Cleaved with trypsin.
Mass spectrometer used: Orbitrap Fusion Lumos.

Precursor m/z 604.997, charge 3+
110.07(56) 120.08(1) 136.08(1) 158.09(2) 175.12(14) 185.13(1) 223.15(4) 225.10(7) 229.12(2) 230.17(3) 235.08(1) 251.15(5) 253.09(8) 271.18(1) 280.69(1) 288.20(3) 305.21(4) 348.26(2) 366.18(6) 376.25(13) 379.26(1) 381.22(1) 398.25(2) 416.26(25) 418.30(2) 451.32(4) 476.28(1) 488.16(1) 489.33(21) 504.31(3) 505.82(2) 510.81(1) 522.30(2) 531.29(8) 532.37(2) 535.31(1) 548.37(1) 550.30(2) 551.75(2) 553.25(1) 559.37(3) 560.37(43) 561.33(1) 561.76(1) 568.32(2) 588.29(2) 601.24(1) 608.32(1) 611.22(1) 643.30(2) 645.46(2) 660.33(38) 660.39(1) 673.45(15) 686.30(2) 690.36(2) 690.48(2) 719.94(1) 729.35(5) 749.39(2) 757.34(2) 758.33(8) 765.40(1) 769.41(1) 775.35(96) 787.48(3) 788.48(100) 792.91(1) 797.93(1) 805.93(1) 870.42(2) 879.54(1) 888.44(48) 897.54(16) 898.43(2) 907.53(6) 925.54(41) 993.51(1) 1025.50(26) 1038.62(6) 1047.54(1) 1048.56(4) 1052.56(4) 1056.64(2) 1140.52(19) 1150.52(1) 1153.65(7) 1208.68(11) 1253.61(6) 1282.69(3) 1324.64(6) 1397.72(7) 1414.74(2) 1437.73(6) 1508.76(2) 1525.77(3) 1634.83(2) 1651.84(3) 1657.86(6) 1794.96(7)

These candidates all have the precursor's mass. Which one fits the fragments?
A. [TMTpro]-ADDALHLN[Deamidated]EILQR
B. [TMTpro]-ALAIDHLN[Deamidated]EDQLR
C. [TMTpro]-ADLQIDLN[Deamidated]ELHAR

Candidate B, [TMTpro]-ALAIDHLN[Deamidated]EDQLR. Matching the b and y ions to the spectrum gives 5 for A, 23 for B and 3 for C.

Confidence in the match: 99%
Interpreted peaks: 788.48 = b5, 775.35 = y6, 110.07 = immonium H, 888.44 = y7, 560.37 = b3, 925.54 = b6, 660.33 = y5, 1025.50 = y8, 416.26 = y3, 489.33 = b2, 1140.52 = y9, 897.54 = a6, 673.45 = b4, 175.12 = y1, 376.25 = b1, 253.09 = int. DH, 758.33 = y6-NH3, 531.29 = y4, 1397.72 = b10, 1153.65 = b8, 225.10 = int. DH-CO, 366.18 = int. IDH, 1253.61 = y10, 1324.64 = y11, 1038.62 = b7, 907.53 = b6-H2O, 1437.73 = y12, 251.15 = int. HL, 305.21 = tag ion, 223.15 = int. HL-CO, 288.20 = y2, 1525.77 = b11, 1282.69 = b9, 532.37 = a3, 158.09 = y1-NH3, 757.34 = y6-H2O, 229.12 = int. ID, 690.36 = b10-H2O 2+, 398.25 = y3-H2O, 645.46 = a4, 643.30 = y5-NH3, 348.26 = a1, 568.32 = b8-H2O 2+, 870.42 = y7-H2O, 488.16 = int. N[Deamidated]EDQ, 561.76 = y9-H2O 2+, 271.18 = y2-NH3, 185.13 = int. LA, 510.81 = b7-H2O 2+